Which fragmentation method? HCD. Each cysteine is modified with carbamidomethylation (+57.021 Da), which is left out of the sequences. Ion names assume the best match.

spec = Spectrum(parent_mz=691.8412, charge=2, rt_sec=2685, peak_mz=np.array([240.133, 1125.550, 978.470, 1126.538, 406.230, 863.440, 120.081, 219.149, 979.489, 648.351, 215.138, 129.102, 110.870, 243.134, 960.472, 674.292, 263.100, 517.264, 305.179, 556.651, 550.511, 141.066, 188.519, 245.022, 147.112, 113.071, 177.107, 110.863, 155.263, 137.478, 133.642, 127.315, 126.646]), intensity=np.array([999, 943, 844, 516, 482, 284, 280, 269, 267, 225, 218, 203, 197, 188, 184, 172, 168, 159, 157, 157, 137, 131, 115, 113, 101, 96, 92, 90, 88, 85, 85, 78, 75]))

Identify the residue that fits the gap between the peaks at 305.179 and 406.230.
The separation is 101.051, consistent with threonine (T) at residue mass 101.048.

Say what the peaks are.
147.112 [y1+ +K] | 305.179 [y3+ +SA] | 406.230 [y4+ +T] | 648.351 [y6+ +IQ(+0.98)] | 863.440 [y8+ +TN] | 978.470 [y9+ +D] | 1125.550 [y10+ +F] | 129.102 [y1-H2O+] | 517.264 [y5-H2O+] | 960.472 [y9-H2O+] | 141.066 [b2-H2O+] | 240.133 [b3-H2O+] | 215.138 [internal-IQ(+0.98)-CO] | 243.134 [internal-IQ(+0.98)] | 263.100 [internal-FD] | 120.081 [immonium F]

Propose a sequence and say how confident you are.
GTVFDTNIQ(+0.98)TSAK
Match confidence: 0.85
Not ruled out: GTVFDTN(+0.98)IQTSAK, 0.15

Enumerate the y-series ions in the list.
y1, y3, y4, y6, y8, y9 and y10.

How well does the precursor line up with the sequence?
Since the calculated m/z is 691.8435, the error works out to -3.4 ppm.